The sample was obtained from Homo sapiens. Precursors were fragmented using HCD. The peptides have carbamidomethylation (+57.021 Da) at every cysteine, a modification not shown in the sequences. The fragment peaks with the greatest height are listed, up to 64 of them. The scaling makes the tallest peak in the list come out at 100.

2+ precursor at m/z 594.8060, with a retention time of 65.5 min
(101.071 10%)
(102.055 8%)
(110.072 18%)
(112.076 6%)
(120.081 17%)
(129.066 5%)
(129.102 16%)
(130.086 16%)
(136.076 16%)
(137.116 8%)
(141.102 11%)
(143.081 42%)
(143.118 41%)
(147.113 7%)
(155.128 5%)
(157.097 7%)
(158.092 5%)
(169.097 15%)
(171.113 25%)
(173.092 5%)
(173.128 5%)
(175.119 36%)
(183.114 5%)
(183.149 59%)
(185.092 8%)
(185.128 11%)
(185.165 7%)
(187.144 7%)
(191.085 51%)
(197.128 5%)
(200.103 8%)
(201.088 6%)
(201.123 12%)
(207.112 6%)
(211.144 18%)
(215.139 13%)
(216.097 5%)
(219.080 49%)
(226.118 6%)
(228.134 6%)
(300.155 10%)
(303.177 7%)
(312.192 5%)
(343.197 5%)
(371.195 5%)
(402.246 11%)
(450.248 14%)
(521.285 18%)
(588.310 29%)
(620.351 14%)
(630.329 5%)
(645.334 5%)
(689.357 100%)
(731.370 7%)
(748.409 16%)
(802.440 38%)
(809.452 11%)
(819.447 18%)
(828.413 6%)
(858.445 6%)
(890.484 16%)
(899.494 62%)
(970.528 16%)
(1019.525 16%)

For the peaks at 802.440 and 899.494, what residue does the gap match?
For a gap of 97.054, the match is proline (P), with residue mass 97.053.

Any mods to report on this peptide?
Negative.

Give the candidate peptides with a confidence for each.
SMAPITGENIR, 99%

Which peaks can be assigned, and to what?
102.055 [immonium E] | 158.092 [y1-NH3+] | 175.119 [y1+] | 191.085 [a2+] | 219.080 [b2+] | 312.192 [internal PIT] | 402.246 [y3+] | 450.248 [y8++] | 588.310 [y5+] | 689.357 [y6+] | 802.440 [y7+] | 899.494 [y8+] | 970.528 [y9+]